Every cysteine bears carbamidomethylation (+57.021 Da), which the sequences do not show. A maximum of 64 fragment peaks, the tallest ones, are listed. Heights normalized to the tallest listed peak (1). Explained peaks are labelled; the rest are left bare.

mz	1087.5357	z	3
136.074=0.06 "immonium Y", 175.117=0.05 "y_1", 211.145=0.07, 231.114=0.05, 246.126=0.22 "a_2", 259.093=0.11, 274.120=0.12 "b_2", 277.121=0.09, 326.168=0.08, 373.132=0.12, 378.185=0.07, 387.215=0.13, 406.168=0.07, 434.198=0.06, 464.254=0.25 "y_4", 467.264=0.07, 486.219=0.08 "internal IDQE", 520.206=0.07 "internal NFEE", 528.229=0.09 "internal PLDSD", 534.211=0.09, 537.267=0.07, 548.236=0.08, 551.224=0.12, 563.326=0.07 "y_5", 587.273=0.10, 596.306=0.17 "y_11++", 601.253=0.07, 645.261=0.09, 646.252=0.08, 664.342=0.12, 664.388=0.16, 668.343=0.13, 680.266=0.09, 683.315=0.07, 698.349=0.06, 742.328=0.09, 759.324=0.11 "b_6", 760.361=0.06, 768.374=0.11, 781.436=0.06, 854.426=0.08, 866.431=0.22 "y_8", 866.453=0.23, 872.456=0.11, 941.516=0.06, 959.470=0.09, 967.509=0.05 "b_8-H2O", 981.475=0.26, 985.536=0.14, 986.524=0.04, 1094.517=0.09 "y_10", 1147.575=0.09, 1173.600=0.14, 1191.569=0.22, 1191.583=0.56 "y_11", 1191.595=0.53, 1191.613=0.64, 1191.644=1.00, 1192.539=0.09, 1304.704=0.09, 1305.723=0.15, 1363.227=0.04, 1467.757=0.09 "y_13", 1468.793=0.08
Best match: CLIDQELLSMANFEEYIPLDSDTVSTTR
Estimated confidence: 0.90
Other candidates: none close
Molecular formula: C140H222N34O51S2 | Calculated mass: 3259.5265 Da | Explained intensity: 26% | Bond coverage: 9 of 27 | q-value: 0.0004 | Residues the ladder does not order: C1-L2, I3-E6, L7-E15, Y16-I17, L19-D20, S21-T23, S25-T27

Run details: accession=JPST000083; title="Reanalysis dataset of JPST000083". The sample is from Homo sapiens. Enzymatic digestion was performed using trypsin. Data were collected on TripleTOF 5600.